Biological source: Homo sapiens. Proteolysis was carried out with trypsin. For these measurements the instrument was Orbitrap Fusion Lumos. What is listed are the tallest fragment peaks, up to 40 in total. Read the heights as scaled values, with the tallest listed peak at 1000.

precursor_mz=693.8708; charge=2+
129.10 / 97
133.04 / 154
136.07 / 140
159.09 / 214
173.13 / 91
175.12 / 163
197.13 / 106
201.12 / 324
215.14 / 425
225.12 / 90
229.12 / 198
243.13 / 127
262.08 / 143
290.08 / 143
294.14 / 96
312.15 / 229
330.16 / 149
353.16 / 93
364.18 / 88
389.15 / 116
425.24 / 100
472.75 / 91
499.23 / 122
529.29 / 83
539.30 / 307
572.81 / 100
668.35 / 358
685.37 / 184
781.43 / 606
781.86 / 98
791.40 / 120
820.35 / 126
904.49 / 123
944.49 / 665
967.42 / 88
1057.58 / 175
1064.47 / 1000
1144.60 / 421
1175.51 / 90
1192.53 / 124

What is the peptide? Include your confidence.
ELSLYLEHQVR, secure, 99%

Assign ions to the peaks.
Y immonium 136.07
int. LS-CO 173.13
y1 175.12
int. LS 201.12
a2 215.14
b2-H2O 225.12
b2 243.13
b3-H2O 312.15
b3 330.16
int. SLY 364.18
b4-H2O 425.24
y7++ 472.75
y8++ 529.29
y4 539.30
y9++ 572.81
y5 668.35
y6 781.43
y7 944.49
y8 1057.58
y9 1144.60
Probable co-eluting peptide: VEC(+57.02)EPSWQPFQGHC(+57.02)YR, 3+, precursor 693.96. Ions: b2 229.12, b3 389.15, y6 820.35, y7 967.42, y8 1064.47, y9 1192.53